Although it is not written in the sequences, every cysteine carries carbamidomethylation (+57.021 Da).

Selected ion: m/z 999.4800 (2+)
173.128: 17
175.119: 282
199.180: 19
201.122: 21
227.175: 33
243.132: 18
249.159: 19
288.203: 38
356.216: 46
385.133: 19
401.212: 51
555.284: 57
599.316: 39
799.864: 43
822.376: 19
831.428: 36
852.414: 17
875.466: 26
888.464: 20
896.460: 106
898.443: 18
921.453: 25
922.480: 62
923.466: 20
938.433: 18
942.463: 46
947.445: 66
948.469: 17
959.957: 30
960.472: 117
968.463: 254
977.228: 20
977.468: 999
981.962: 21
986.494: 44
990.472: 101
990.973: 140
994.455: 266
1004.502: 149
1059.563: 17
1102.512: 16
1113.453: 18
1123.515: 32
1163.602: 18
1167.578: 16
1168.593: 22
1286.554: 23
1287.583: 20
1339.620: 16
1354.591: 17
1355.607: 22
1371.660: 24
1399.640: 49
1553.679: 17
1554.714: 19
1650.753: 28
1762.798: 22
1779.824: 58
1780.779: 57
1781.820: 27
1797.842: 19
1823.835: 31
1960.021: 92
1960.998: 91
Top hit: ILELMAAVDEYIPTPER, carrying a calcium ion in place of two protons (+37.947 Da) at an undetermined site
Confidence in the match: 0.90
Other candidates: n/a
From protein: Elongation factor Tu (tuf, A0ABN3ZL50)
Measured neutral mass: 1996.945 Da
Labelled peaks:
173.128: 17 = ?
175.119: 282 = y1
199.180: 19 = a2
201.122: 21 = ?
227.175: 33 = b2
243.132: 18 = ?
249.159: 19 = ?
288.203: 38 = ?
356.216: 46 = b3
385.133: 19 = ?
401.212: 51 = y3
555.284: 57 = ?
599.316: 39 = y5
799.864: 43 = ?
822.376: 19 = ?
831.428: 36 = ?
852.414: 17 = ?
875.466: 26 = y7
888.464: 20 = ?
896.460: 106 = ?
898.443: 18 = ?
921.453: 25 = ?
922.480: 62 = ?
923.466: 20 = ?
938.433: 18 = ?
942.463: 46 = ?
947.445: 66 = ?
948.469: 17 = ?
959.957: 30 = ?
960.472: 117 = ?
968.463: 254 = ?
977.228: 20 = ?
977.468: 999 = ?
981.962: 21 = ?
986.494: 44 = y8-H2O
990.472: 101 = p-H2O++
990.973: 140 = p-NH3++
994.455: 266 = b9
1004.502: 149 = y8
1059.563: 17 = ?
1102.512: 16 = ?
1113.453: 18 = ?
1123.515: 32 = ?
1163.602: 18 = ?
1167.578: 16 = ?
1168.593: 22 = ?
1286.554: 23 = b11
1287.583: 20 = ?
1339.620: 16 = ?
1354.591: 17 = ?
1355.607: 22 = ?
1371.660: 24 = ?
1399.640: 49 = b12
1553.679: 17 = ?
1554.714: 19 = ?
1650.753: 28 = ?
1762.798: 22 = ?
1779.824: 58 = ?
1780.779: 57 = ?
1781.820: 27 = ?
1797.842: 19 = ?
1823.835: 31 = b16
1960.021: 92 = ?
1960.998: 91 = ?

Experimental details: Organism(s): Bacillus atrophaeus ATCC 9372. Recorded for this sample: strain: ATCC 9372; material: spores; extract: SDS-PAGE single band, trypsin digest. The protein sample was treated with trypsin for digestion. Instrument = Q Exactive HF.